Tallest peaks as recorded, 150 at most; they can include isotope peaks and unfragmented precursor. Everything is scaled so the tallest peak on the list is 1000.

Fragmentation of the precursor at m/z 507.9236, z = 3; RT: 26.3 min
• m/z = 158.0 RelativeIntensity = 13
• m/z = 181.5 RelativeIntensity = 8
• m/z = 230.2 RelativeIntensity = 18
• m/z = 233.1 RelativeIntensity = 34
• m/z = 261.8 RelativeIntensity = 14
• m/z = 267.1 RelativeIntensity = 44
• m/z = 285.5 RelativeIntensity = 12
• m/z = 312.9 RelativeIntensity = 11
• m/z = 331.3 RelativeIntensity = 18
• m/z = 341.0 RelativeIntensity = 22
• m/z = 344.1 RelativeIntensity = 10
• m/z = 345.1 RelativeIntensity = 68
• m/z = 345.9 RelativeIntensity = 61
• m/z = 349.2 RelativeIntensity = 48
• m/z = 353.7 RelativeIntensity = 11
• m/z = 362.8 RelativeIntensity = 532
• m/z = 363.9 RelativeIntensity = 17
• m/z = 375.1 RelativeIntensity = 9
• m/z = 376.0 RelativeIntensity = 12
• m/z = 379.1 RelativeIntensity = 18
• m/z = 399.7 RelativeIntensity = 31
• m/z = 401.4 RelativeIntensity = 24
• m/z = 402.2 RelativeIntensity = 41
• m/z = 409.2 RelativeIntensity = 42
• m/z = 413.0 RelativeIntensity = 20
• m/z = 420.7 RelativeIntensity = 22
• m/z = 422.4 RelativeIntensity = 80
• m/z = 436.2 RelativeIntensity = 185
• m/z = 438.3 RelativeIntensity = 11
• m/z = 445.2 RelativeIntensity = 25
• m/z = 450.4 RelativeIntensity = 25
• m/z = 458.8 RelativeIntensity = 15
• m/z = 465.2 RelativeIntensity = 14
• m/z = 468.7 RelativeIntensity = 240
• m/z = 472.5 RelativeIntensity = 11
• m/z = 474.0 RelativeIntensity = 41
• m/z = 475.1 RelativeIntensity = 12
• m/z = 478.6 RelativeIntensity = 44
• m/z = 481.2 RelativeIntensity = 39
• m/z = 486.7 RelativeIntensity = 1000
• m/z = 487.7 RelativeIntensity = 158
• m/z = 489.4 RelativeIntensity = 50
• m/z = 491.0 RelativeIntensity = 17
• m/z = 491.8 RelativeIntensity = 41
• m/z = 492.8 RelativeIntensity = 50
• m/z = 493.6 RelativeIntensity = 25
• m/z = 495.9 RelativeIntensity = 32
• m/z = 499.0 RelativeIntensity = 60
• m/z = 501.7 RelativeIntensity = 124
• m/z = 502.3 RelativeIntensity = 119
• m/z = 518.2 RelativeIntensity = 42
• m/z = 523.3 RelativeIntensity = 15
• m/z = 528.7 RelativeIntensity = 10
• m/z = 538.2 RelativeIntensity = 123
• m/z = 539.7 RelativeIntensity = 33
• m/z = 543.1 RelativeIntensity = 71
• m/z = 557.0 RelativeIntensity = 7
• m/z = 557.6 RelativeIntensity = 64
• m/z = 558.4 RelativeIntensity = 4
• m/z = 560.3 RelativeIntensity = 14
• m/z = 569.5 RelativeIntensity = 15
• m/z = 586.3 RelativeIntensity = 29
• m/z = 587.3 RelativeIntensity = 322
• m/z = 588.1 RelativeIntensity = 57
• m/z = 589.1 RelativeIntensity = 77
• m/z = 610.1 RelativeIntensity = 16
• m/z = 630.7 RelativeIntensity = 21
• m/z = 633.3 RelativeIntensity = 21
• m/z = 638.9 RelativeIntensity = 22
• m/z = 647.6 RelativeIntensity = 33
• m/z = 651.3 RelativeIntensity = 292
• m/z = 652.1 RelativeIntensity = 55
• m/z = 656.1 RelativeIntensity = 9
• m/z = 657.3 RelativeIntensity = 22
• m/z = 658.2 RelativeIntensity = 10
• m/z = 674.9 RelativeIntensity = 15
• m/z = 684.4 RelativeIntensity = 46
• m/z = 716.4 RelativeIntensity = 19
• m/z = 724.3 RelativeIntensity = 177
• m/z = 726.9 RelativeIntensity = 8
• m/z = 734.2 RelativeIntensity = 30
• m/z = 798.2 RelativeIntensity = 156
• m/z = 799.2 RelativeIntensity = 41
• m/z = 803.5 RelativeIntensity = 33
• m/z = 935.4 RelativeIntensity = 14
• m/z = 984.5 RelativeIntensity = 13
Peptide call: [TMT6plex]-DIEHFLEM[Oxidation]SR (confidence 0.99)
PTMs: a TMT 6/10/11-plex tag on the N-terminus and oxidation on M8 | Monoisotopic mass: 1520.7496 Da | Share of listed intensity explained: 42% | From protein: Striatin-interacting protein 2 (STRIP2, Q9ULQ0) | Location: 428-437 | Taxon: Homo sapiens | Order not shown by the fragments: D1-E3, M8-R10
Matched peaks: 362.8: b4^2 | 587.3: b3 | 651.3: y5 | 468.7: y7^2 | 436.2: b5^2 | 724.3: b4 | 798.2: y6 | 538.2: y4 | 502.3: prec-H2O^3 | 492.8: b6^2 | 409.2: y3 | 799.2: y6 isotope | 399.7: y6^2 | 633.3: y5-H2O

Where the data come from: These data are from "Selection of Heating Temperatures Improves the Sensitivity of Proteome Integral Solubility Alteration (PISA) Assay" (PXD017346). In terms of species, the sample is from Homo sapiens. Sample details: material: cell line lysate. Digestion enzyme: trypsin. The measurements used Orbitrap Fusion as the mass spectrometer and CID for fragmentation. Expect fragment mass errors of up to 0.5 m/z.